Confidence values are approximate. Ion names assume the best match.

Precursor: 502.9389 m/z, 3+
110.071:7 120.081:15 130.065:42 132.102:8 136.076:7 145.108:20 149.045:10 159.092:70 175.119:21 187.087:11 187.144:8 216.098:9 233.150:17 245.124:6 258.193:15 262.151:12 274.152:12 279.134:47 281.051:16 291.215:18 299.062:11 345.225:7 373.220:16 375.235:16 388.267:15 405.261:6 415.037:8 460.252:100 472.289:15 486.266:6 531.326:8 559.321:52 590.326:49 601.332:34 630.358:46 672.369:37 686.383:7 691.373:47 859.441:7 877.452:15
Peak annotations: 175.119 (y1), 262.151 (y2), 375.235 (y3), 590.326 (y5), 691.373 (y6), 877.452 (y7), 258.193 (b1), 345.225 (b2), 460.252 (b3), 559.321 (b4), 630.358 (b5), 245.124 (y2-NH3), 486.266 (y4-NH3), 859.441 (y7-H2O), 531.326 (a4), 216.098 (int SQ), 159.092 (W immonium), 145.108 (intact tag)
What it could be:
  (itraq4)-ISDVAWTSQLSR	confident, 99%
Molecular formula: C63[13C]3H107N18[15N]O21
Precursor mass error: -0.7 ppm
Backbone bonds with an ion: 10 of 11
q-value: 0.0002
Protein: Maestro heat-like repeat-containing protein family member 2B (Mroh2b, Q7M6Y6)
Location: 581-592
Neutral mass: 1505.795 Da
Order not fixed by the main ion series: S8-Q9

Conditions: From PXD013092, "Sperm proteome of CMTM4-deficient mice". This one is from Mus musculus. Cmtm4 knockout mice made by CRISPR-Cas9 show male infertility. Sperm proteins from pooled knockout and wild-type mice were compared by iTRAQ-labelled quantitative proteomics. Conditions of this sample: material: sperm; itraq mix: Cmtm4 knockout and wild type. Digested with trypsin. The measurements were made on Q Exactive.